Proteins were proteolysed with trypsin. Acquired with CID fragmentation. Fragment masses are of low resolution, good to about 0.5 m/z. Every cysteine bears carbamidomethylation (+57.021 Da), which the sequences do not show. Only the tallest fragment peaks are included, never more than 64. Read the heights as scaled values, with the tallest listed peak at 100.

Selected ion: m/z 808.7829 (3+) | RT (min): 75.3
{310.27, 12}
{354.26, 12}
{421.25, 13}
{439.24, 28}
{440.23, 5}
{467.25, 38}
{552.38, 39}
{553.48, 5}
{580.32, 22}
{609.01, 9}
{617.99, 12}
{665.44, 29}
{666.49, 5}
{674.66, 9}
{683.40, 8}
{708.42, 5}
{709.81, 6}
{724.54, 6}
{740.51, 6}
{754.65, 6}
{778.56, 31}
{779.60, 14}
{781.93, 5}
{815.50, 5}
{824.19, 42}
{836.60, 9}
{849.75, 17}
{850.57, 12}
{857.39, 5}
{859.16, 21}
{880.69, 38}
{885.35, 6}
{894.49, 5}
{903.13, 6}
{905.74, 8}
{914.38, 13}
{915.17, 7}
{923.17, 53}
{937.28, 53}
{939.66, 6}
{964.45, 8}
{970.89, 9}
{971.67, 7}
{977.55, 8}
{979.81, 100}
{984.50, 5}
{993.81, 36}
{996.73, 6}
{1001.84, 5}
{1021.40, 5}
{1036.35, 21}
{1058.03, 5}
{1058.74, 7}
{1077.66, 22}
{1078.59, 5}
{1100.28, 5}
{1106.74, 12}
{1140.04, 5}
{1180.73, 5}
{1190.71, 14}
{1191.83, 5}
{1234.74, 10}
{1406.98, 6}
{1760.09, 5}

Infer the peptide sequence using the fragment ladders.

Neutral precursor mass: 2423.327 Da, from m/z 808.7829 at charge 3+.

y series from the C-terminal end, starting value H2O + H+ (19.018):
y2 310.27: +291.25 = maybe C(+57.02) + M, or K/Q + Y; order not shown
y3 439.24: +128.97 = E
y4 552.38: +113.14 = L/I
y5 665.44: +113.06 = L/I
y6 778.56: +113.12 = L/I
y8 977.55: +198.99 = maybe A + K/Q; order not shown
y9 1106.74: +129.19 = E
y10 1234.74: +128.00 = K/Q
Between the last y ion and the whole peptide (MH+): 1189.59 = residues not identified by this step

In the b series, reading runs from the N-terminus and begins at a proton (1.007):
b(n) 354.26: +353.25 = residues not identified by this step
b(n) 467.25: +112.99 = L/I
b(n) 580.32: +113.07 = L/I
b(n) 708.42: +128.10 = K/Q
b(n) 836.60: +128.18 = K/Q
b(n) 964.45: +127.85 = K/Q
b(n) 1077.66: +113.21 = L/I
b(n) 1190.71: +113.05 = L/I
b(n) 1760.09: +569.38 = residues not identified by this step

Putting the steps together: (353.25 Da)LL(K/Q)(K/Q)(K/Q)LL(K/Q)E(198.99 Da)LLLE(291.25 Da). This is not a full sequence. Mass does not tell L from I, so L stands for either.

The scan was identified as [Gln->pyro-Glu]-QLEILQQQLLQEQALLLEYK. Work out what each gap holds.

[Gln->pyro-Glu]-QLE weighs 353.159, for the gap of 353.25.
QA weighs 199.096, for the gap of 198.99.
YK weighs 291.158, for the gap of 291.25.
Its calculated mass is 2423.331 Da, and the precursor gives 2423.327.

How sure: 0.99
Marked peaks: y2 310.27 | b3 354.26 | y3-H2O 421.25 | y3 439.24 | y3 13C 440.23 | b4 467.25 | y4 552.38 | y4 13C 553.48 | b5 580.32 | y10-H2O²⁺ 609.01 | y10²⁺ 617.99 | y5 665.44 | y5 13C 666.49 | y11²⁺ 674.66 | b6 708.42 | b12²⁺ 724.54 | y6 778.56 | y6 13C 779.60 | b14²⁺ 824.19 | b7 836.60 | y14²⁺ 859.16 | b15²⁺ 880.69 | y15²⁺ 923.17 | b16²⁺ 937.28 | b8 964.45 | y8 977.55 | y16²⁺ 979.81 | b17²⁺ 993.81 | y17²⁺ 1036.35 | b18²⁺ 1058.03 | b9 1077.66 | b9 13C 1078.59 | y9 1106.74 | b10 1190.71 | b10 13C 1191.83 | y10 1234.74 | b15 1760.09